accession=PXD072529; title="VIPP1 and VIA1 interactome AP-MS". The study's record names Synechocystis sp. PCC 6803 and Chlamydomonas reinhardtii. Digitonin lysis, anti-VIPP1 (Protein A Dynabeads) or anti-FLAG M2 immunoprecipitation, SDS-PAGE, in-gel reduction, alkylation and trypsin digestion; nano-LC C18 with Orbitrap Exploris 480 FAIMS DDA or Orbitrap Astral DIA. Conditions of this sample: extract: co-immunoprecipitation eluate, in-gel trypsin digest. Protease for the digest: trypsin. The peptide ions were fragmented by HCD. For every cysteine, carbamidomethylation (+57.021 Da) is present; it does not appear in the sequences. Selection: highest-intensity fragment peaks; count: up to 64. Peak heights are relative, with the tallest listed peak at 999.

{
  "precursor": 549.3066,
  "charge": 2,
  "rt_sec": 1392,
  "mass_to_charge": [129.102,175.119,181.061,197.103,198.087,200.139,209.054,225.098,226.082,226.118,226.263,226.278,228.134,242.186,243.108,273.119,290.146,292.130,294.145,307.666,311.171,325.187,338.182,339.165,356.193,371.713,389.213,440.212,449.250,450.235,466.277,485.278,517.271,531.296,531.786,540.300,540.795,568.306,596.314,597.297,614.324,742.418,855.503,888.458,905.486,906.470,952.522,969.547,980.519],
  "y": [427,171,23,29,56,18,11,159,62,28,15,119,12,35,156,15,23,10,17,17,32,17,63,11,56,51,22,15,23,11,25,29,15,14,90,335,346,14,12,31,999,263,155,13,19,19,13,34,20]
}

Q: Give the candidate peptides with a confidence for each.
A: QNIKPQVDR (high, 99%)

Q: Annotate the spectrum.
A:
y1 175.12
internal-NI-CO 200.14
b2-H2O 225.10
b2-NH3 226.08
internal-PQ 226.12
internal-NI 228.13
internal-IK 242.19
b2 243.11
y2-NH3 273.12
y2 290.15
y5++ 307.67
internal-PQV 325.19
b3-H2O 338.18
b3-NH3 339.17
b3 356.19
y6++ 371.71
y3 389.21
internal-PQVD 440.21
b4-H2O 466.28
y8++ 485.28
y4 517.27
precursor-H2O++ 540.30
precursor-NH3++ 540.80
y5-H2O 596.31
y5-NH3 597.30
y5 614.32
y6 742.42
y7 855.50
b8-H2O 905.49
b8-NH3 906.47
y8-NH3 952.52
y8 969.55

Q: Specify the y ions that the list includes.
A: y1, y2, y3, y4, y5, y6, y7 and y8.

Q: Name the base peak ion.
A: For m/z 614.324, the assignment is y5: the last 5 residues (PQVDR), charge 1+.

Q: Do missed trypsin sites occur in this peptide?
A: Missed sites: 0.

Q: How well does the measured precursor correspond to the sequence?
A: A theoretical m/z of 549.3067 puts the error at -0.2 ppm.